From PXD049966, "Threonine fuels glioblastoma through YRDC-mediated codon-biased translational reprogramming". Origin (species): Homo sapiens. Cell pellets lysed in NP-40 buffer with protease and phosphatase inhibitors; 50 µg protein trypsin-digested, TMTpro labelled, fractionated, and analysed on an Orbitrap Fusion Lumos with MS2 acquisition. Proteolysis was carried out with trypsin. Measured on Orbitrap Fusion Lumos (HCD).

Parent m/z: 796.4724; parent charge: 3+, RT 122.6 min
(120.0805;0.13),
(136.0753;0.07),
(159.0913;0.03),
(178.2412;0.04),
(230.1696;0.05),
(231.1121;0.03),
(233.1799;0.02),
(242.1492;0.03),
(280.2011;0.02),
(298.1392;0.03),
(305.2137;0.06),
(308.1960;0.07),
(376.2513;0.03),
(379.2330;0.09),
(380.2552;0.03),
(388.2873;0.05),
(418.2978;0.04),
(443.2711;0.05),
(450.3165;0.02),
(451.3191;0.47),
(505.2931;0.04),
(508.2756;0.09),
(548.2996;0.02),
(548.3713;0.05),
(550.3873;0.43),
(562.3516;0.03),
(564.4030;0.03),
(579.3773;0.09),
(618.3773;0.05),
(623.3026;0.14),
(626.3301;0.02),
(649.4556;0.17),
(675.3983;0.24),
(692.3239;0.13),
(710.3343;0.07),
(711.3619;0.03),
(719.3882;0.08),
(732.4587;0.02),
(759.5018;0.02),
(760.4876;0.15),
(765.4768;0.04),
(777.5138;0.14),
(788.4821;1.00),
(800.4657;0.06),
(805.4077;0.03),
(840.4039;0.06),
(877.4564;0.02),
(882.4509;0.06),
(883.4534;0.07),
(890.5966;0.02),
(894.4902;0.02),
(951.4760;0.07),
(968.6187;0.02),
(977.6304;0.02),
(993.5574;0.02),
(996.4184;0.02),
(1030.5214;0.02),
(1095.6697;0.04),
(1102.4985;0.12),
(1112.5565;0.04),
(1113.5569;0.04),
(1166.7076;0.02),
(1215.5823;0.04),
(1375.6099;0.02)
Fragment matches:
- y1 +K(tmtpro), 451.32
- y2 +V, 550.39
- y3 +V, 649.46
- y4 +Q, 777.51
- y5 +I, 890.60
- y6 +S, 977.63
- y12^2, 800.47
- b1 +(tmtpro)-A, 376.25
- b2 +E, 505.29
- b3 +L, 618.38
- b4 +G, 675.40
- b5 +L, 788.48
- b8 +PPL, 1095.67
- b9 +A, 1166.71
- y4-H2O, 759.50
- y4-NH3, 760.49
- int IQ, 242.15
- int LPP, 308.20
- int PPLA, 379.23
- int PPLAE, 508.28
- int PPLAED, 623.30
- cleaved tag, 305.21
ID: (tmtpro)-AELGLPPLAEDSIQVVK(tmtpro)
Assignment confidence: firm, 99%
PTMs: a TMTpro tag on the N-terminus and a TMTpro tag on K17
Calculated mass: 2386.3969 Da
Organism: Homo sapiens
Precursor neutral mass: 2386.395 Da